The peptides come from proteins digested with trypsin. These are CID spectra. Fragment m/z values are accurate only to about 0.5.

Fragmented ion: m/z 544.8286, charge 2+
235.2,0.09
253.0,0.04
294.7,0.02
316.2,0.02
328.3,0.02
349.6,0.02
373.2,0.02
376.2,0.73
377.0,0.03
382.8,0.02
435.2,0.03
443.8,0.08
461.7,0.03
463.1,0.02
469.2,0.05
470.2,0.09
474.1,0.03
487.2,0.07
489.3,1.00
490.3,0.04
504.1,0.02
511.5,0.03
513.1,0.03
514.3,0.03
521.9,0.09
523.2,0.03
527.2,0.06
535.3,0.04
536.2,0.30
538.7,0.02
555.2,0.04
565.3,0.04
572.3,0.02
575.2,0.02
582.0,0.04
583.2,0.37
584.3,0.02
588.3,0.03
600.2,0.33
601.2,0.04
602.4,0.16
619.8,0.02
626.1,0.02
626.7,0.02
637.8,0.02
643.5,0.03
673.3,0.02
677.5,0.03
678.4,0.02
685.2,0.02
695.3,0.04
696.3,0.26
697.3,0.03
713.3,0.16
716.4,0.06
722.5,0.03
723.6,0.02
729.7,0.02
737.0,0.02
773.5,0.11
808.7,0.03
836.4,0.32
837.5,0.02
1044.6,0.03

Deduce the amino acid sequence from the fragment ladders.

Taking the precursor at m/z 544.8286 with its charge of 2+, we get a neutral mass of 1087.643 Da.

y series, reading in from the C-terminus, initial value water plus a proton (19.018):
y1 376.2: +357.2 = K(+229.16)
y2 489.3: +113.1 = L/I
y3 602.4: +113.1 = L/I
y4 716.4: +114.0 = N
y5 773.5: +57.1 = G
Step from the final y ion to the whole peptide (MH+): 315.1 = possibly E + W (order not shown)

b series, read from the N-terminus, beginning at a proton (1.007):
b? 316.2: +315.2 = possibly E + W (order not shown)
b? 373.2: +57.0 = G
b? 487.2: +114.0 = N
b? 600.2: +113.0 = L/I
b? 713.3: +113.1 = L/I
Final b -> MH+ less water: 357.3 = K(+229.16)

So far the sequence reads [315.2 Da]GNLLK[+229.1629], with masses in place of the unread parts. Any L could be I.

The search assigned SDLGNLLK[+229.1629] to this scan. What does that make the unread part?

315.2 = SDL (calculated 315.143)
Total: 1087.644 Da calculated, 1087.643 Da from the precursor.

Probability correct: 99%
Peak assignments:
489.3 y2
376.2 y1
583.2 b6-17
600.2 b6
696.3 b7-17
602.4 y3
713.3 b7
773.5 y5
470.2 b5-17
443.8 y6(2+)
487.2 b5
716.4 y4
469.2 b5-18
695.3 b7-18
490.3 y2 isotope
601.2 b6 isotope
697.3 b7-17 isotope
373.2 b4
316.2 b3
572.3 a6
584.3 b6-17 isotope